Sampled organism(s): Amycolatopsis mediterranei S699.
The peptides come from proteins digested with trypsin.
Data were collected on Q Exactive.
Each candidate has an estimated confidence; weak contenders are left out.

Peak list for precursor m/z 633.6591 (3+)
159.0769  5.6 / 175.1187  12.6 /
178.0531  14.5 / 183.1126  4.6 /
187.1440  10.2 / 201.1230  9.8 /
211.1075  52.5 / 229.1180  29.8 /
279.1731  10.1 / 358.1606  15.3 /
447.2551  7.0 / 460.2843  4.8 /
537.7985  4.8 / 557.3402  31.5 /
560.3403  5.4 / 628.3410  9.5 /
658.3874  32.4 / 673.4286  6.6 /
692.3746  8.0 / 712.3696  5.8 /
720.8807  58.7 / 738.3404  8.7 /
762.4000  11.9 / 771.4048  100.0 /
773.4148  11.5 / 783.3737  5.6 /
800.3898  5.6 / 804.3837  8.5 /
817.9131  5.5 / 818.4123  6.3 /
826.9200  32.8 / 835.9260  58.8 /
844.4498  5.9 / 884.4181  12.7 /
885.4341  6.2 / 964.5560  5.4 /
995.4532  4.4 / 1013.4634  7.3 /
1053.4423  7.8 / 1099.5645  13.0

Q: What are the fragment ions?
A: 771.4048: y15++, 835.9260: y16++, 720.8807: y14++, 211.1075: b2-H2O+, 826.9200: y16-H2O++, 658.3874: y6+, 557.3402: y5+, 229.1180: b2+, 358.1606: b3+, 1099.5645: y11+, 175.1187: y1+, 762.4000: y15-H2O++, 773.4148: y7+, 279.1731: y5++, 201.1230: a2+, 628.3410: y12++, 692.3746: y13++, 844.4498: y8+, 712.3696: y14-NH3++, 159.0769: internal TG, 800.3898: b7+, 460.2843: y4+

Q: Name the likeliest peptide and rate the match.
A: [Acetyl]-SVETGQRPSAADTPTAIR
Confidence in the match: confident

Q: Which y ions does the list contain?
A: y1, y4, y5, y6, y7, y8, y11, y12, y13, y14, y15 and y16.

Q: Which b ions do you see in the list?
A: b2, b3 and b7.

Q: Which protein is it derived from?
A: Ribonucleoside-diphosphate reductase (RAM_14635, A0A9R0U8C9), residues 2 to 19.